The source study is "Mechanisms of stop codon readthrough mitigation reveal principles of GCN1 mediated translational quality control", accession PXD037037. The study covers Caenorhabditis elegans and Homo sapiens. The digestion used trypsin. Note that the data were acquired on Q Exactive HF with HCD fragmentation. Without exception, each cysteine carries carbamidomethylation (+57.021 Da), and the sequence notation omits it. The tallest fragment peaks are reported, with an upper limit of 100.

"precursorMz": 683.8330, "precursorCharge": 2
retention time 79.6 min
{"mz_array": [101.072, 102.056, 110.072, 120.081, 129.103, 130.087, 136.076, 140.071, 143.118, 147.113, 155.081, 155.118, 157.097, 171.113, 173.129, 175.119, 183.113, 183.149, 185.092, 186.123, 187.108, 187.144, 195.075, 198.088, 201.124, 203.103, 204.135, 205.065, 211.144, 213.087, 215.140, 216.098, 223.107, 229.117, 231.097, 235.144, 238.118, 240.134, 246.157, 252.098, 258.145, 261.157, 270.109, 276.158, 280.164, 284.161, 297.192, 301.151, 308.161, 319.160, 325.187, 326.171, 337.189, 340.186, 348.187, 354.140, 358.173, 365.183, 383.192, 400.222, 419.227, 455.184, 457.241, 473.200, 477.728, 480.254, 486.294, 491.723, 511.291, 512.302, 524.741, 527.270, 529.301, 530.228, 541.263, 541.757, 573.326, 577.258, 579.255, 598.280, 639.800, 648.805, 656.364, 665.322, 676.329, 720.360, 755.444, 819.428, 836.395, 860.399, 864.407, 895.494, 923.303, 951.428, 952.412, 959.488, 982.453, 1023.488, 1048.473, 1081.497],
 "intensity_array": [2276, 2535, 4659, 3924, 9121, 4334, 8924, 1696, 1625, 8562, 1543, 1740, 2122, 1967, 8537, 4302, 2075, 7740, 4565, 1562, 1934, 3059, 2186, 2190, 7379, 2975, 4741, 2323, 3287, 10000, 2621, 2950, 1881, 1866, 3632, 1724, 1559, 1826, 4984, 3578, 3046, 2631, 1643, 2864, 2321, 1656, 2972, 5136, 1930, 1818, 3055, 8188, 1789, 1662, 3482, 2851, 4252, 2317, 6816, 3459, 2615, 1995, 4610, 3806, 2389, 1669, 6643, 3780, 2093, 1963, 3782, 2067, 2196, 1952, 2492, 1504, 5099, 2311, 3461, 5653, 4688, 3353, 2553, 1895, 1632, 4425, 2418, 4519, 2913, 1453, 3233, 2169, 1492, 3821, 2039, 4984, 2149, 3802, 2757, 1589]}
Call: ETLGM[+15.9949]VM[+15.9949]SPLEK (confidence 0.99)
Modifications: oxidation on M5 and oxidation on M7
Molecular formula: C57H99N13O21S2
Mass error: -0.4 ppm
Explained intensity: 29%
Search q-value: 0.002
Source protein: Very long-chain specific acyl-CoA dehydrogenase, mitochondrial (acdh-12, Q19057)
Residues: 69-80
Precursor neutral mass: 1365.651 Da
Order not shown by the fragments: E1-T2, G4-M5, P9-L10
Peak assignments: 102.056 [a1]; 129.103 [y1-H2O]; 130.087 [y1-NH3]; 147.113 [y1]; 203.103 [a2]; 213.087 [b2-H2O]; 231.097 [b2]; 258.145 [y2-H2O]; 276.158 [y2]; 326.171 [b3-H2O]; 340.186 [internal-PLE]; 383.192 [b4-H2O]; 486.294 [y4]; 530.228 [b5-H2O]; 573.326 [y5]; 656.364 [y6-CH4SO]; 720.360 [y6]; 819.428 [y7]; 959.488 [y9-CH4SO]; 1023.488 [y9]